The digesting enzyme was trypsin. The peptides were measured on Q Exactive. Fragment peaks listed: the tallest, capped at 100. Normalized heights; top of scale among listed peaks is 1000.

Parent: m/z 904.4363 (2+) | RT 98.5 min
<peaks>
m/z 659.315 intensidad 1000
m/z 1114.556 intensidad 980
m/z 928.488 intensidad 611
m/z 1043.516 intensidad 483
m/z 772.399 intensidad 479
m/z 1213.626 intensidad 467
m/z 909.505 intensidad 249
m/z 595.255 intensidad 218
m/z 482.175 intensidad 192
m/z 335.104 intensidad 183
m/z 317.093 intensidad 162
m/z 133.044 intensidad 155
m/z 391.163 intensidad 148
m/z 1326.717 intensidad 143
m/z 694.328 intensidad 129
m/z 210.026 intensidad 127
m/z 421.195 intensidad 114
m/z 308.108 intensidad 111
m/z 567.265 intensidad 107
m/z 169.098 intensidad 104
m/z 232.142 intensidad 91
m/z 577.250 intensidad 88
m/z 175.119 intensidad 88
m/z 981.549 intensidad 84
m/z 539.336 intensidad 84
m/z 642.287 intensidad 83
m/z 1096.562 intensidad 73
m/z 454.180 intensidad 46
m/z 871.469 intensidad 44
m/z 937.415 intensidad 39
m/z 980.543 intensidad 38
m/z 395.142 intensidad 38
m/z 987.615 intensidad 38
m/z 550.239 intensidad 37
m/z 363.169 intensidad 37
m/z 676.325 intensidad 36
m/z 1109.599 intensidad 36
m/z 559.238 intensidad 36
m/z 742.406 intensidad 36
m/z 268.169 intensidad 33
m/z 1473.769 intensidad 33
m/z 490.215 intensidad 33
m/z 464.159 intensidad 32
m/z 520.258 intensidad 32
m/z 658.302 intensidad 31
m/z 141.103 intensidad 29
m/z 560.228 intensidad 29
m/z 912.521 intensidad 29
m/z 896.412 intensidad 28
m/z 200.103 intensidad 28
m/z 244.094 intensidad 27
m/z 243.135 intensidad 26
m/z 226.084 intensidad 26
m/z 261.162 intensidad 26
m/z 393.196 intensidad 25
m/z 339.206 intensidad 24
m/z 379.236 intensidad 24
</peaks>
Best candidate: SSC[Carbamidomethyl]FLVADGVLPSNEGR [very strong, 99%]
Formula: C76H122N22O27S
Precursor mass error: +0.6 ppm
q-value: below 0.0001
Residues whose order the peaks leave open: S1-C3, P12-E15
Fragment annotation:
Imm-C(cam) 133.044
y1 175.119
internal NE-18 226.084
y2 232.142
internal NE 244.094
internal FL 261.162
internal C[Carbamidomethyl]F 308.108
b3-18 317.093
b3 335.104
internal SC[Carbamidomethyl]F 395.142
internal C[Carbamidomethyl]FL 421.195
a4 454.180
b4-18 464.159
b4 482.175
internal C[Carbamidomethyl]FLV 520.258
a5 567.265
b5-18 577.250
b5 595.255
y6-17 642.287
y6 659.315
b6 694.328
y7 772.399
y8 871.469
y9 928.488
b9 937.415
y10 1043.516
y11 1114.556
y12 1213.626
y13 1326.717
y14 1473.769